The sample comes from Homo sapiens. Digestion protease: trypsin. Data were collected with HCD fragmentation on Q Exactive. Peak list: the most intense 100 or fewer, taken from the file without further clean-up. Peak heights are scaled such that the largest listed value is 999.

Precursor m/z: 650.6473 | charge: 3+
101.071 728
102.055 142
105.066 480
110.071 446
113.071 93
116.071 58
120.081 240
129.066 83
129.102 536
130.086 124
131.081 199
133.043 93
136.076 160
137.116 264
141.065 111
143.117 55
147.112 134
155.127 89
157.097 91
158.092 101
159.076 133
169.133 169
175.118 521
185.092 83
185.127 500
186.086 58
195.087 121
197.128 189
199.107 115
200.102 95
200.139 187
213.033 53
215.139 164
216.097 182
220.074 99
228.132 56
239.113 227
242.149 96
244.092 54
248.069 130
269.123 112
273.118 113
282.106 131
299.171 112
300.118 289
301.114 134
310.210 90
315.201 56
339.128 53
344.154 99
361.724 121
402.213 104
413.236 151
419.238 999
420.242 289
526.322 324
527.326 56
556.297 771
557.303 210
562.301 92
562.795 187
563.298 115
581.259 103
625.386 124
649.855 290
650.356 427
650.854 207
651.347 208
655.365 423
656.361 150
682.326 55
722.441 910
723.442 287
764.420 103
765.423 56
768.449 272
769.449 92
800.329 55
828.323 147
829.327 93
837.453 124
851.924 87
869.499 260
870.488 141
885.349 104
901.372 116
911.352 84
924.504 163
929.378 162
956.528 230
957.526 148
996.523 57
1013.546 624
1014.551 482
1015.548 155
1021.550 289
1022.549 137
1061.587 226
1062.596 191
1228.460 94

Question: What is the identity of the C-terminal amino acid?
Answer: R (arginine).

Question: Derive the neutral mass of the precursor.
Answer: The neutral mass is 1948.920 Da, from (m/z − 1.00728) × 3.

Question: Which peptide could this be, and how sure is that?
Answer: SC[Carbamidomethyl]GNR[Label:13C(6)15N(4)]NETPSDPVIIDR[Label:13C(6)15N(4)] (prob. 99%)

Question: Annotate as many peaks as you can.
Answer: E immonium 102.055, C(cam) immonium 133.043, y1 185.127, a2 220.074, b2 248.069, internal-PSD-H2O 282.106, internal-PSD 300.118, internal-PVI 310.210, y6++ 361.724, y3 413.236, y7++ 419.238, y4 526.322, y4 13C 527.326, y5 625.386, y6 722.441, y6 13C 723.442, a7 800.329, b7 828.323, b7 13C 829.327, y7 837.453, y15++ 851.924, b8-H2O 911.352, y8 924.504, b8 929.378, y9 1021.550, y9 13C 1022.549

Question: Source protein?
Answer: Transcription factor COE2 (EBF2, Q9HAK2), residues 168 to 184; it is shared, with other genes numbering 3.

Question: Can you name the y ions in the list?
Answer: y1, y3, y4, y5, y6, y7, y8, y9 and y15.

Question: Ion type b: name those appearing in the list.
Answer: b2, b7 and b8.